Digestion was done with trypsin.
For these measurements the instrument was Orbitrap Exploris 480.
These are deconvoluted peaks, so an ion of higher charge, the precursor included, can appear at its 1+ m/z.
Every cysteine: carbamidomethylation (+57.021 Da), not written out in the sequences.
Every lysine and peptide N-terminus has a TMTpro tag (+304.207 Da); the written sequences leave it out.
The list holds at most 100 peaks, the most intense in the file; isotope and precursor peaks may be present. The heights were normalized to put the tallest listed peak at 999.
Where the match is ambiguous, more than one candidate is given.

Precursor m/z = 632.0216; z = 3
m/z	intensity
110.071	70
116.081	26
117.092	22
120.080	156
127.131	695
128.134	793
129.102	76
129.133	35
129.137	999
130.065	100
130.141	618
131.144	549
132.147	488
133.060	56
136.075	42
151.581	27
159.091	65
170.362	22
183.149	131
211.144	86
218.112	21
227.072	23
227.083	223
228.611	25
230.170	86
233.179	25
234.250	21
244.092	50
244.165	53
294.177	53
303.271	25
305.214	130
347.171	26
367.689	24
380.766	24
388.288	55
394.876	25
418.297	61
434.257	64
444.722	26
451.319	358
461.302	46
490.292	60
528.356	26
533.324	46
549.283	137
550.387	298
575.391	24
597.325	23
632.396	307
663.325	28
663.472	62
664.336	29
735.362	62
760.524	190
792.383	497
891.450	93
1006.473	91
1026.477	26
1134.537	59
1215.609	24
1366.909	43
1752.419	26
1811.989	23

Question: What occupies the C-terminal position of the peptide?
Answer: Residue: lysine (K).

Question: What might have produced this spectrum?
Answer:
1. EDWGVDQPLVK, 99%

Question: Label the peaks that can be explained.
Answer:
127.131 reporter ion
128.134 reporter ion
129.133 reporter ion
129.137 reporter ion
130.141 reporter ion
131.144 reporter ion
132.147 reporter ion
159.091 W immonium
183.149 int(PL-28)
211.144 int(PL)
244.092 int(DQ)
305.214 intact tag
380.766 y4(2+)
434.257 b1
451.319 y1
549.283 b2
550.387 y2
663.472 y3
735.362 b3
760.524 y4
792.383 b4
891.450 b5
1006.473 b6
1134.537 b7

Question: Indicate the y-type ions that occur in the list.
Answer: y1, y2, y3 and y4.

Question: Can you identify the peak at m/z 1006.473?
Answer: m/z 1006.473 represents b6, namely the first 6 residues (EDWGVD), charge 1+.

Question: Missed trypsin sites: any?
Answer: No missed sites.

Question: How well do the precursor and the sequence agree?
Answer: The m/z should be 632.0237 in theory, so the error is -3.3 ppm.